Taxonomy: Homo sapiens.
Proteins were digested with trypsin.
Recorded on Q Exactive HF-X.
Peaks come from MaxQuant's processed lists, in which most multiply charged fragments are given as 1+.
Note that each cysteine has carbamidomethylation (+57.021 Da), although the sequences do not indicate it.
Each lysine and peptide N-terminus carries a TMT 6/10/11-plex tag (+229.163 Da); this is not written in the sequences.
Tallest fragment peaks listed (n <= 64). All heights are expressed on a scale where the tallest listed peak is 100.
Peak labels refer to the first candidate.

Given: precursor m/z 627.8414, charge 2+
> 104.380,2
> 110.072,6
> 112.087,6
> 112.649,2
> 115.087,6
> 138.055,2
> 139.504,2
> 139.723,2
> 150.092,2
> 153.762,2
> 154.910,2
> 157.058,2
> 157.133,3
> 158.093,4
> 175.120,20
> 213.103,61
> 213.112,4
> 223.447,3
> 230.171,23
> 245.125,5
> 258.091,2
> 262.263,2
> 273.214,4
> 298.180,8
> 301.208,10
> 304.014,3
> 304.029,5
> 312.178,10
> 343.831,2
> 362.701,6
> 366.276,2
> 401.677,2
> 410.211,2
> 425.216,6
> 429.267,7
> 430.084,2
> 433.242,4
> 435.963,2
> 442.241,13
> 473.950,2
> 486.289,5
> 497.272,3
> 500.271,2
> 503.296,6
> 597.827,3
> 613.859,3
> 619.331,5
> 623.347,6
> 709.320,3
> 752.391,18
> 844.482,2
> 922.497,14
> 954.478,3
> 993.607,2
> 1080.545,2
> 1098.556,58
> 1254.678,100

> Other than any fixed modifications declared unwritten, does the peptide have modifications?
No, there is none to report.

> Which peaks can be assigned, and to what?
imm(H) = 110.072 | imm(R-NH3) = 112.087 | y1-NH3 = 158.093 | y1 = 175.120 | cleaved tag = 230.171 | y2-NH3 = 245.125 | a1 = 273.214 | b1 = 301.208 | b2 = 429.267 | b6²⁺ = 433.242 | b3 = 486.289 | b8²⁺ = 497.272 | y5 = 503.296 | p-NH3²⁺ = 619.331 | b4 = 623.347 | b5 = 752.391 | b7 = 922.497 | y9 = 954.478 | p = 1254.678

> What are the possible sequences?
AQGHELGASR
Match probability: 0.99
Alternatives: none

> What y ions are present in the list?
y1, y5 and y9.

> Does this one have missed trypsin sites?
Zero missed sites.

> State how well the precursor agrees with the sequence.
The theoretical value, m/z 627.8412, yields a relative error of +0.2 ppm.

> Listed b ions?
b1, b2, b3, b4, b5, b6, b7 and b8.